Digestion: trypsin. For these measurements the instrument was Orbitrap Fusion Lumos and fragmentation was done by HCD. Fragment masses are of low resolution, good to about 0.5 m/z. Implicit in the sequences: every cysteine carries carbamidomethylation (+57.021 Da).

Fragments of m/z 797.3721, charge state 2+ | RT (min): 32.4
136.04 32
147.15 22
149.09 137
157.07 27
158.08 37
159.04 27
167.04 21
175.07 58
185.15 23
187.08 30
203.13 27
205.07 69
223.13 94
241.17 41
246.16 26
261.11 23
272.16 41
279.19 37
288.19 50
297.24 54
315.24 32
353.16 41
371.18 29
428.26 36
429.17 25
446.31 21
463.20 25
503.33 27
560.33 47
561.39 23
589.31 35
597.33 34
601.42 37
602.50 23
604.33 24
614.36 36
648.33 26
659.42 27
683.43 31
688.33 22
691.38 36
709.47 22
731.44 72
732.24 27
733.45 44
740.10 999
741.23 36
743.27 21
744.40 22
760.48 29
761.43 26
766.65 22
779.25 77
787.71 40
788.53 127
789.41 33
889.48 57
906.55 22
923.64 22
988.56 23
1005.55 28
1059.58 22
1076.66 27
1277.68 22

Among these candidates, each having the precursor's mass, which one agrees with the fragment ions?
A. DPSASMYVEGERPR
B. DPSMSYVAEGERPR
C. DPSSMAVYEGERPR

Option C.

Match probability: 99%
Fragment assignments: {"175.07": "y1", "428.26": "y3", "614.36": "y5", "743.27": "y6", "906.55": "y7", "1005.55": "y8", "503.33": "y8^2", "1076.66": "y9", "604.33": "y10^2", "691.38": "y12^2", "740.10": "y13^2", "589.31": "b6", "688.33": "b7", "157.07": "y1-H2O", "158.08": "y1-NH3", "597.33": "y5-NH3", "889.48": "y7-NH3", "988.56": "y8-NH3", "1059.58": "y9-NH3", "1277.68": "y11-NH3", "185.15": "a2", "788.53": "p-H2O^2", "136.04": "imm(Y)"}